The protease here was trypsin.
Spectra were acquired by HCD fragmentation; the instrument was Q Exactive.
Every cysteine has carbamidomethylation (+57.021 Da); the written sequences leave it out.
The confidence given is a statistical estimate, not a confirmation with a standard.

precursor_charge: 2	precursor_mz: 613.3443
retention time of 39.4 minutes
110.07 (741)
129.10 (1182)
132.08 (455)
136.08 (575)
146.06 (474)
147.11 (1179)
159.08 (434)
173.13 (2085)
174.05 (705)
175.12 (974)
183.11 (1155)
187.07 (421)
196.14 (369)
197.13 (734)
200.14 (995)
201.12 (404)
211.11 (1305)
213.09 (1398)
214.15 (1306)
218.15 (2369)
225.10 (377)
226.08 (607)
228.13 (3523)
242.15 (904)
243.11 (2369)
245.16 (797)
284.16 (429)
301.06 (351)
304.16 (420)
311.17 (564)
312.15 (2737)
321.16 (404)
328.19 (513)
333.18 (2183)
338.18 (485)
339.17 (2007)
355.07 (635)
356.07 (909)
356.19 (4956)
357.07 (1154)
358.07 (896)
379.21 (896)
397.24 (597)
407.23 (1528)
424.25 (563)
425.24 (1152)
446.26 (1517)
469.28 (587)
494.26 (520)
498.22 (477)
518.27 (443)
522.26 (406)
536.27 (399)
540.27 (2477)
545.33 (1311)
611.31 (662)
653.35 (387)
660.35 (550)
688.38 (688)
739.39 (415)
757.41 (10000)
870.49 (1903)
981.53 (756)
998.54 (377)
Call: LNQLPDVIDAK [confident, 99%]
Modified residues: none
Formula: C54H92N14O18
Theoretical neutral mass: 1224.6714 Da
Error: +2.2 ppm
Intensity explained: 68%
Backbone bonds with an ion: 9 of 10
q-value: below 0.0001
Neutral mass: 1224.674 Da
Order not fixed by the main ion series: L1-N2
Ions assigned:
m/z 129.10: y1-H2O
m/z 147.11: y1
m/z 159.08: int. DA-CO
m/z 187.07: int. DA
m/z 200.14: a2
m/z 201.12: y2-NH3
m/z 211.11: b2-NH3
m/z 213.09: int. PD
m/z 214.15: int. QL-CO
m/z 218.15: y2
m/z 228.13: b2
m/z 242.15: int. QL
m/z 243.11: int. NQ
m/z 312.15: int. PDV
m/z 333.18: y3
m/z 338.18: b3-H2O
m/z 339.17: b3-NH3
m/z 356.19: b3
m/z 379.21: y7 2+
m/z 425.24: int. LPDV
m/z 446.26: y4
m/z 469.28: b4
m/z 540.27: int. PDVID
m/z 545.33: y5
m/z 660.35: y6
m/z 757.41: y7
m/z 870.49: y8
m/z 981.53: y9-NH3